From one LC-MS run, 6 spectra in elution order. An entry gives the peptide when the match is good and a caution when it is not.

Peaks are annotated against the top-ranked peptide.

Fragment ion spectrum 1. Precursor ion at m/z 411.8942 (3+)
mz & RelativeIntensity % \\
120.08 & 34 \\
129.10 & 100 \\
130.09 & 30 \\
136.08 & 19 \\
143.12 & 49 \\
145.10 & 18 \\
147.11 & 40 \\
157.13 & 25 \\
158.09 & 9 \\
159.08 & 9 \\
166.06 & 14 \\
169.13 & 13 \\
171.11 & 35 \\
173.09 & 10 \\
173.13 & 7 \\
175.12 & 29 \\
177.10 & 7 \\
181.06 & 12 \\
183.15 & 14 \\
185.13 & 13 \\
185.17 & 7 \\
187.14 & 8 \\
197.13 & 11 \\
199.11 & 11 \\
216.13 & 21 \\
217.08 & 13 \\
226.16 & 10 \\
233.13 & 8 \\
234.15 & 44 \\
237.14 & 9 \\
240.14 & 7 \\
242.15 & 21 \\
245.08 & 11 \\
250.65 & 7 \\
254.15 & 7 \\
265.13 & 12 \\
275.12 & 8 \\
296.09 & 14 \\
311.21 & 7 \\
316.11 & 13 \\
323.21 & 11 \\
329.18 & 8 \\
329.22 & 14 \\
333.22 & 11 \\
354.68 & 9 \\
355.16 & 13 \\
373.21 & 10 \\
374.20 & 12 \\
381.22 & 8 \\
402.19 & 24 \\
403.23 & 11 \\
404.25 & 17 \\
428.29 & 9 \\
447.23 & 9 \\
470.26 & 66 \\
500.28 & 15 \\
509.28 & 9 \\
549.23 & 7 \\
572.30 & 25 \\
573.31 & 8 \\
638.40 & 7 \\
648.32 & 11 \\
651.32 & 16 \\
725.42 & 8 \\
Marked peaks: 147.11 is y(1), 234.15 is y(2), 333.22 is y(3), 404.25 is y(4), 648.32 is y(6), 216.13 is b(2), 329.22 is b(3), 428.29 is b(4), 129.10 is y(1)-H2O, 130.09 is y(1)-NH3, 199.11 is b(2)-NH3, 311.21 is b(3)-H2O, 316.11 is int(ADE)
Proposed peptide: SKIVSADEAVSK
Probability correct: 99%
Calculated mass: 1232.6612 Da
Mass error: -0.4 ppm
Intensity explained: 31%

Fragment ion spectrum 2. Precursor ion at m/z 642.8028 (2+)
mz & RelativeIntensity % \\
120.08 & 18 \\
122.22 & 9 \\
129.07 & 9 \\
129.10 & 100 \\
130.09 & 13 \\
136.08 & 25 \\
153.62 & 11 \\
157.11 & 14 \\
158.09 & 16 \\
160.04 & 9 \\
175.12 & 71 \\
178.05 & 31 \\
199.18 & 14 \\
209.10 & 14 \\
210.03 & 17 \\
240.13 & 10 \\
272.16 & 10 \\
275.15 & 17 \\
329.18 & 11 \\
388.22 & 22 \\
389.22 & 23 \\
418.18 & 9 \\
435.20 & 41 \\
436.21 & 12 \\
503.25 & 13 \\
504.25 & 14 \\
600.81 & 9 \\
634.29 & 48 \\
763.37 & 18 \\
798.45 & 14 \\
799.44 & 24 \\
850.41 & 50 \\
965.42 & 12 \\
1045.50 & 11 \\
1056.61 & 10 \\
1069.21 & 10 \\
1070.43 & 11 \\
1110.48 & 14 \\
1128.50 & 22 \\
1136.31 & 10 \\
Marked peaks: 175.12 is y(1), 850.41 is y(8), 965.42 is y(9), 1128.50 is y(10), 435.20 is b(3), 1110.48 is b(10), 157.11 is y(1)-H2O, 158.09 is y(1)-NH3, 634.29 is precursor-NH3++, 272.16 is int(GLT), 136.08 is imm(Y)
Proposed peptide: RYDGLTSEGMR
Probability correct: 80%

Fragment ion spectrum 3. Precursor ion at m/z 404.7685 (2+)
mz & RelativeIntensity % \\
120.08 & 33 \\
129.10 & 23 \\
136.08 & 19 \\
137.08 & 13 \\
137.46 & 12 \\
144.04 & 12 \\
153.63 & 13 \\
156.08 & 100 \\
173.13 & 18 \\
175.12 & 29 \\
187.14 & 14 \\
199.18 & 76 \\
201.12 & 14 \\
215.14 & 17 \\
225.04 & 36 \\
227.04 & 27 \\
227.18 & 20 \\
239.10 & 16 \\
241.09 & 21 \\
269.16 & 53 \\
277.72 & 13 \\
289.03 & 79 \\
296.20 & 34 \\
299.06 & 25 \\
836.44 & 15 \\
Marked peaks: none
Proposed peptide: none found

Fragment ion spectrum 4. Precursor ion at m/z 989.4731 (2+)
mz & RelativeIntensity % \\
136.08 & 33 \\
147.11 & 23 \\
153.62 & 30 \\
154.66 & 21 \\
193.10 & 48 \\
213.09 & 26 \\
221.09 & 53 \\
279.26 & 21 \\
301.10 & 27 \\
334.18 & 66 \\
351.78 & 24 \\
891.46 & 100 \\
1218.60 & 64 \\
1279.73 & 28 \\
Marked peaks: 147.11 is y(1), 891.46 is y(8), 1218.60 is y(11), 221.09 is b(2), 334.18 is b(3), 193.10 is a(2), 213.09 is int(DP), 136.08 is imm(Y)
Proposed peptide: GYIVDPDPTEPGVQEAYK
Probability correct: 90%
Calculated mass: 1976.9367 Da
Mass error: -2.6 ppm
Intensity explained: 73%

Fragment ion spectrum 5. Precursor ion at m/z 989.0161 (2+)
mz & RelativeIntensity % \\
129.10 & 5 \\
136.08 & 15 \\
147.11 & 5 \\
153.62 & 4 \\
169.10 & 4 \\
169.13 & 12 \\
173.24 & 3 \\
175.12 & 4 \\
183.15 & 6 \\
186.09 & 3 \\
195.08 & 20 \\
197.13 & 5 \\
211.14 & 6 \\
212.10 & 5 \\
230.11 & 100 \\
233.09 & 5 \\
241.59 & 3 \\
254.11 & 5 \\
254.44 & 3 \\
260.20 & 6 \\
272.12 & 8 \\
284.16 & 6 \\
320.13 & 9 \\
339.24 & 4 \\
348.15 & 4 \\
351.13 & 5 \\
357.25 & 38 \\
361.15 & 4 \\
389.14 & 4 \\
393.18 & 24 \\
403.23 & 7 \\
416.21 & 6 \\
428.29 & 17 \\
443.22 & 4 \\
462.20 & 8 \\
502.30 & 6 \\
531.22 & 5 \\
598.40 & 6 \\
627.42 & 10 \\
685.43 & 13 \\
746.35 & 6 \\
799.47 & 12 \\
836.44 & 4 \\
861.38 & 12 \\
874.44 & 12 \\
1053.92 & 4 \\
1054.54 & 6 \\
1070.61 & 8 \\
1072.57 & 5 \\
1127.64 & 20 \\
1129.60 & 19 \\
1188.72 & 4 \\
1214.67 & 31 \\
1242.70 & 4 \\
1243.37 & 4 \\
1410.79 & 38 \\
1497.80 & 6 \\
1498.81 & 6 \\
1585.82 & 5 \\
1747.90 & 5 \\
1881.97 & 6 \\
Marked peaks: none
Proposed peptide: not identified

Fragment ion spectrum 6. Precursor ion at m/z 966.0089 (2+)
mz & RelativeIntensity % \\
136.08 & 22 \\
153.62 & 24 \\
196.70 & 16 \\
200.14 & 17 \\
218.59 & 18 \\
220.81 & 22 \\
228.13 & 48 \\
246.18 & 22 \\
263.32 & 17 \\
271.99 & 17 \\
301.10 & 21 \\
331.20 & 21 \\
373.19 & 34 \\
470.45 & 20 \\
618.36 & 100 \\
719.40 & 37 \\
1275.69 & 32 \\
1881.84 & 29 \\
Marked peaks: 246.18 is y(2), 618.36 is y(5), 719.40 is y(6), 1275.69 is y(11), 228.13 is b(2), 200.14 is a(2), 373.19 is int(PFQ)
Proposed peptide: LNEEGINTDILTPFQVK
Probability correct: 90%
Calculated mass: 1930.0048 Da
Mass error: -0.8 ppm
Intensity explained: 56%

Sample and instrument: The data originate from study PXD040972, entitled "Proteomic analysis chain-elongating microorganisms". A chain-elongating enrichment culture dominated by Clostridium kluyveri was grown in batch bioreactors with ethanol as the only substrate (or with added acetate or butyrate) to test whether the catabolic stoichiometry shifts, for example to direct ethanol-to-hexanoate conversion. Whole-cell shotgun proteomics compared biomass from the inoculum with samples taken at the start of later metabolic phases of the ethanol-only batch, each injected in technical replicate. Recorded for this sample: organism: Clostridium kluyveri-dominated enrichment culture; material: cell pellet; medium: mineral medium. Proteins were cut into peptides with trypsin. MS2 spectra: HCD, acquired on Q Exactive.